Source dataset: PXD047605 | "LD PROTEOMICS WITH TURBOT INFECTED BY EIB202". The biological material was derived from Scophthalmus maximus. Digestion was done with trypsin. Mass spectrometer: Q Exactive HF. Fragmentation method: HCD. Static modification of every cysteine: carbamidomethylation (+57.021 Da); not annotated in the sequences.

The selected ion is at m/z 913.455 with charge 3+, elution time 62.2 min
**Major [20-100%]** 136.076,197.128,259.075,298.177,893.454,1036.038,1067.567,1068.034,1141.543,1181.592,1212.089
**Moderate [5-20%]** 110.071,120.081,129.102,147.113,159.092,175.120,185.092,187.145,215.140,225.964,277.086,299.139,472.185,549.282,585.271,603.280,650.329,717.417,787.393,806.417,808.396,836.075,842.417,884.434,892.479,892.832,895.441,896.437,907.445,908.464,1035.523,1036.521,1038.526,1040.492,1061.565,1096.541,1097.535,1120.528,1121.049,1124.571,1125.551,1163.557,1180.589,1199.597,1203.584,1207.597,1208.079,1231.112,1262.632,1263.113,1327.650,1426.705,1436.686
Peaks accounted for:
175.120,y1 +R
549.282,y4 +TCL
650.329,y5 +T
806.417,y7 +GV
893.454,y8 +S
1040.492,y9 +M[+15.9949]
1141.543,y10 +T
1327.650,y12 +SV
1426.705,y13 +V
1038.526,y19++
1163.557,y21++ +SY
1212.089,y22++ +P
808.396,y22+++
1262.632,y23++ +T
215.140,b2 +LT
1203.584,y22-NH3++
197.128,b2-H2O
298.177,b3-H2O
1036.521,b20-NH3++
187.145,a2
907.445,precursor-H2O+++
110.071,Imm-H
136.076,Imm-Y
Hits:
1) LTTPSYGDLNHLVSVTM[+15.9949]SGVTTCLR: 99%
Theoretical neutral mass: 2737.3415 Da
Matched intensity: 39%
Bonds covered: 13 of 24
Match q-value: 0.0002